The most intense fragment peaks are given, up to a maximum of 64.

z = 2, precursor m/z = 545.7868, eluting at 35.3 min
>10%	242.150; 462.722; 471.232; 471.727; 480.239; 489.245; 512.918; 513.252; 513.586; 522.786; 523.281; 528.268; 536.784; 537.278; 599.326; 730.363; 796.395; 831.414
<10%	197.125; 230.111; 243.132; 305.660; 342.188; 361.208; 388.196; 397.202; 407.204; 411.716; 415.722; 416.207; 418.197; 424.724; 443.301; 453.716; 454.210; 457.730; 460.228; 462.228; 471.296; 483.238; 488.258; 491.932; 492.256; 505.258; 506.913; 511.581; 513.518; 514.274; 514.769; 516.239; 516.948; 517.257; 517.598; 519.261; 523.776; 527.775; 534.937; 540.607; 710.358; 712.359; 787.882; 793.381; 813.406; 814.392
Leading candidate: ANREKMTQI, confident
Modifications: none
Chemical formula: C44H79N15O15S
Calculated monoisotopic mass: 1089.5601 Da
Precursor error: -0.9 ppm
Explained intensity: 38%
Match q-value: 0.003
Residues whose order the peaks leave open: A1-R3
Assigned peaks: 242.150 (y2-H2O); 243.132 (y2-NH3); 342.188 (b3); 361.208 (y3); 407.204 (b7-H2O 2+); 416.207 (b7 2+); 471.232 (b4); 471.727 (b8-NH3 2+); 480.239 (b8 2+); 489.245 (internal KMTQ); 536.784 (precursor-H2O 2+); 537.278 (precursor-NH3 2+); 599.326 (b5); 712.359 (b6-H2O); 730.363 (b6); 813.406 (b7-H2O); 814.392 (b7-NH3); 831.414 (b7)

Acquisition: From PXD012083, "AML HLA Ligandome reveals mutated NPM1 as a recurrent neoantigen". Sampled organism(s): Homo sapiens. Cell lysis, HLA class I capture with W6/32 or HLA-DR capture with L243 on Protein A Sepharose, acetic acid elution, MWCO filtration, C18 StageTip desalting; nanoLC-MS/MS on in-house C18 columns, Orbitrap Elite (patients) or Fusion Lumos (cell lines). Sample details: material: peripheral blood mononuclear cells; clinical group: acute myeloid leukemia; extract: HLA-bound peptides (immunoprecipitation). The peptides were not produced by a protease digestion step. Note that fragmentation was by CID.